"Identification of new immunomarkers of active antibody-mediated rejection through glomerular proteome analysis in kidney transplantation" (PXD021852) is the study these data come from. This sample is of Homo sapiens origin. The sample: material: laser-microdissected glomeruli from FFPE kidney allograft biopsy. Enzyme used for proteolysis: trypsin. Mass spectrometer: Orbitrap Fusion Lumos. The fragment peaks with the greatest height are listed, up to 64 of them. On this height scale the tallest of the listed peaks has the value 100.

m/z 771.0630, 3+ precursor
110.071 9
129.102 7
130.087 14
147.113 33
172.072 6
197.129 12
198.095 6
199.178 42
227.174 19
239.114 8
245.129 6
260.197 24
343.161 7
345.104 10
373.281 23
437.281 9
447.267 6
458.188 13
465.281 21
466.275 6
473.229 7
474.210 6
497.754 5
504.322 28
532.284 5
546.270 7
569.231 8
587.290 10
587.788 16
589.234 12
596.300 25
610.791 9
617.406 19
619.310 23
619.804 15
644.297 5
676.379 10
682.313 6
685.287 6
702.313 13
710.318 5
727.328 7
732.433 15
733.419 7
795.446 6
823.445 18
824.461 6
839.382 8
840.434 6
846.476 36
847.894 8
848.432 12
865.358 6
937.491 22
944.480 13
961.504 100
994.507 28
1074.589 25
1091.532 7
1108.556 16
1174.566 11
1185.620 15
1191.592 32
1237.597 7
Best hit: IITHPNFNGNT[Formyl]LDNDIMLIK - highly likely
Monoisotopic mass: 2310.1678 Da; Error: -0.3 ppm; Bonds covered: 16 of 19; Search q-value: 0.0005; Protein match: Trypsin (P00761); Residues: 78-97; Organism: Sus scrofa
Ion assignments:
961.504 → y8
199.178 → a2
846.476 → y7
147.113 → y1
504.322 → y4
994.507 → b9
1074.589 → y9
260.197 → y2
373.281 → y3
937.491 → b8
465.281 → b4
617.406 → y5
227.174 → b2
823.445 → b7
1108.556 → b10
1185.620 → y10-18
732.433 → y6
130.087 → y1-17
458.188 → int. LDND
944.480 → y8-17
676.379 → b6
345.104 → int. DND
110.071 → imm. H
610.791 → b11-17^2
839.382 → b15-17^2
847.894 → b15^2
239.114 → int. TH
343.161 → int. LDN
546.270 → b10-17^2
129.102 → y1-18
1237.597 → b11
1091.532 → b10-17
172.072 → int. NG
497.754 → b9^2